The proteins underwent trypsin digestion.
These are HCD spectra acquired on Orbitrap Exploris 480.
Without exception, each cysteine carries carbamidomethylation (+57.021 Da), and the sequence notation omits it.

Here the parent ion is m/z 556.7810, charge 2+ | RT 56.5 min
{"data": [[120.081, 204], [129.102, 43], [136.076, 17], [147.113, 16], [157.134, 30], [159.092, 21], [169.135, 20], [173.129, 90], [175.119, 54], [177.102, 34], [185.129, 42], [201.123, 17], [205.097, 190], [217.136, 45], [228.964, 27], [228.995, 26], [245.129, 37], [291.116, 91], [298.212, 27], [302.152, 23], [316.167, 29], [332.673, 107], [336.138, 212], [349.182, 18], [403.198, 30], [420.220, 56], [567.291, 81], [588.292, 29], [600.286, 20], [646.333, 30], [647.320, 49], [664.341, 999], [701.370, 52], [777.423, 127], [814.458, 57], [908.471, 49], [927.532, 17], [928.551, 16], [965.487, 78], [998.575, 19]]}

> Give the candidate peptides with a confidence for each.
1) FGMLPFASSR, probability 99%

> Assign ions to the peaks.
175.119 [y1], 349.182 [y3], 420.220 [y4], 567.291 [y5], 664.341 [y6], 332.673 [y6++], 777.423 [y7], 908.471 [y8], 965.487 [y9], 205.097 [b2], 336.138 [b3], 403.198 [y4-NH3], 646.333 [y6-H2O], 647.320 [y6-NH3], 177.102 [a2], 245.129 [int. PF], 302.152 [int. GML], 316.167 [int. PFA], 120.081 [imm(F)]

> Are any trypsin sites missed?
The peptide contains none.

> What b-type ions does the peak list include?
b2 and b3.

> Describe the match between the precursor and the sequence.
A theoretical m/z of 556.7815 puts the error at -0.9 ppm.

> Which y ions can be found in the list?
y1, y3, y4, y5, y6, y7, y8 and y9.